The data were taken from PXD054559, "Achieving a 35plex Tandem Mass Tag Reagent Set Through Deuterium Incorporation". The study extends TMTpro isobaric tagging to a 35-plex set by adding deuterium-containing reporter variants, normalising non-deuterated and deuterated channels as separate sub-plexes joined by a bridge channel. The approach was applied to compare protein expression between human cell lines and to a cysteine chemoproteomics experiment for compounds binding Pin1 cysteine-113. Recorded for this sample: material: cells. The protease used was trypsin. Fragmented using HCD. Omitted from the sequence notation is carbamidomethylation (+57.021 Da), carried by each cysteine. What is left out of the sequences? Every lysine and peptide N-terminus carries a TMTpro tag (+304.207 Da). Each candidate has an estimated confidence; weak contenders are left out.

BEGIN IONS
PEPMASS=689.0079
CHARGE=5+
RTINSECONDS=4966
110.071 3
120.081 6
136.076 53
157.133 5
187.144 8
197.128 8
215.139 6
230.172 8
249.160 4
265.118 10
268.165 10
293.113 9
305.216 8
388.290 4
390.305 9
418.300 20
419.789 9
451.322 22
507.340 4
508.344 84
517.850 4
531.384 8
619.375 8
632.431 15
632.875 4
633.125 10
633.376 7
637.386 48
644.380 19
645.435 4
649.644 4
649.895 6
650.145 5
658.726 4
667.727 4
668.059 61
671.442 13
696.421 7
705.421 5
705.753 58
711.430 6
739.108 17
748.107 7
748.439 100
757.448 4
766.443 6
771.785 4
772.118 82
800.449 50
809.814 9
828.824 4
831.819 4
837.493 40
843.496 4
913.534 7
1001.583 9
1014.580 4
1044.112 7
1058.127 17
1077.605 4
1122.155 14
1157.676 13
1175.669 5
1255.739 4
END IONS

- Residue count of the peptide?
  A total of 23 residues.

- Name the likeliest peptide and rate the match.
  TKPVTGNLRPEEALQALTIYEGK (0.99)

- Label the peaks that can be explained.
  imm. Y: 136.076
LT-CO internal: 187.144
PV internal: 197.128
LT internal: 215.139
YE-CO internal: 265.118
YE internal: 293.113
tag ion: 305.216
b2 2+: 419.789
y1: 451.322
y2: 508.344
b4 2+: 517.850
y3-H2O: 619.375
y3: 637.386
b12 3+: 644.380
b13 3+: 668.059
b14 3+: 705.753
b15 3+: 748.439
b16 3+: 772.118
y4: 800.449
b17 3+: 809.814
b18 3+: 843.496
y5: 913.534
b13 2+: 1001.583
y6: 1014.580
b14 2+: 1058.127
b15 2+: 1122.155
b16 2+: 1157.676
b18-H2O 2+: 1255.739

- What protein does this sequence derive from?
  Cytoplasmic dynein 1 heavy chain 1 (DYNC1H1, Q14204), residues 1264 to 1286.

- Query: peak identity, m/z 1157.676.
  The ion b16 2+ gives the peak at m/z 1157.676; it corresponds to the first 16 residues (TKPVTGNLRPEEALQA), charge 2+.